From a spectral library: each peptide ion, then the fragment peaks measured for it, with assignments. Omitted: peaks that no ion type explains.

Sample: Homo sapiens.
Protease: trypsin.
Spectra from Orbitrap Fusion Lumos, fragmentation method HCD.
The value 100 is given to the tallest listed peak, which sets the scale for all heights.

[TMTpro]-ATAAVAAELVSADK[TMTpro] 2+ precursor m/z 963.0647
(1207.69 57.3) (y9)
(1201.71 59.1) (b10)
(1136.65 42.9) (y8)
(1102.64 61.9) (b9)
(989.56 87.2) (b8)
(860.52 51.5) (b7)
(823.49 37.0) (y5)
(789.48 63.2) (b6)
(724.42 93.6) (y4)
(718.44 95.3) (b5)
(619.37 88.3) (b4)
(566.35 38.8) (y2)
(548.34 51.8) (b3)
(451.32 100.0) (y1)
Estimated probability: 99%

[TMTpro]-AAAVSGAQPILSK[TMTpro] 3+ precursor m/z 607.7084
(960.54 61.9) (b8)
(932.55 8.9) (a8)
(861.57 81.6) (y5)
(832.48 41.9) (b7)
(804.49 8.0) (a7)
(764.52 16.5) (y4)
(761.45 37.6) (b6)
(743.44 7.8) (b6-H2O)
(704.43 25.7) (b5)
(651.44 90.9) (y3)
(617.39 55.7) (b4)
(589.40 5.8) (a4)
(538.35 100.0) (y2)
(518.33 83.3) (b3)
(486.31 8.1) (y6-H2O++)
(451.32 32.1) (y1)
(447.29 19.2) (b2)
(431.29 17.9) (y5++)
(376.25 12.1) (b1)
(344.16 6.8) (int. SGAQ)
(324.23 6.9) (int. PIL)
(305.21 8.2) (cleaved tag)
(216.10 8.2) (int. SGA)
(211.14 32.6) (int. PI)
(200.10 9.1) (int. AQ)
(183.15 57.4) (int. PI-CO)
Estimated probability: 99%

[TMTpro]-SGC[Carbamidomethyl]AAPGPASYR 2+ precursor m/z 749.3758
(1106.50 35.5) (y11)
(905.45 17.7) (b7)
(889.45 17.7) (y9)
(887.44 15.3) (b7-H2O)
(818.42 22.6) (y8)
(751.37 100.0) (b5)
(747.38 64.5) (y7)
(740.37 19.4) (precursor-H2O++)
(730.35 37.6) (y7-NH3)
(723.38 12.0) (a5)
(680.34 38.0) (b4)
(609.30 17.7) (b3)
(392.25 19.0) (b1)
(323.17 14.2) (int. APGP)
(175.12 31.3) (y1)
Estimated probability: 99%

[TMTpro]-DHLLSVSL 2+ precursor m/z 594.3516
(870.50 4.1) (b5)
(852.49 6.5) (b5-H2O)
(783.47 10.2) (b4)
(755.47 2.0) (a4)
(670.39 25.9) (b3)
(642.39 6.0) (a3)
(557.30 90.8) (b2)
(539.29 2.3) (b2-H2O)
(529.31 6.3) (a2)
(528.80 2.4) (b7++)
(519.80 4.6) (b7-H2O++)
(476.28 4.1) (b6-H2O++)
(435.75 30.5) (b5++)
(426.75 100.0) (b5-H2O++)
(420.24 13.6) (b1)
(392.24 25.5) (b4++)
(274.14 3.2) (int. SVS)
(219.13 15.7) (y2)
(201.12 4.3) (y2-H2O)
(187.11 5.3) (int. SV)
(159.11 5.7) (int. SV-CO)
(110.07 2.5) (immonium H)
Estimated probability: 99%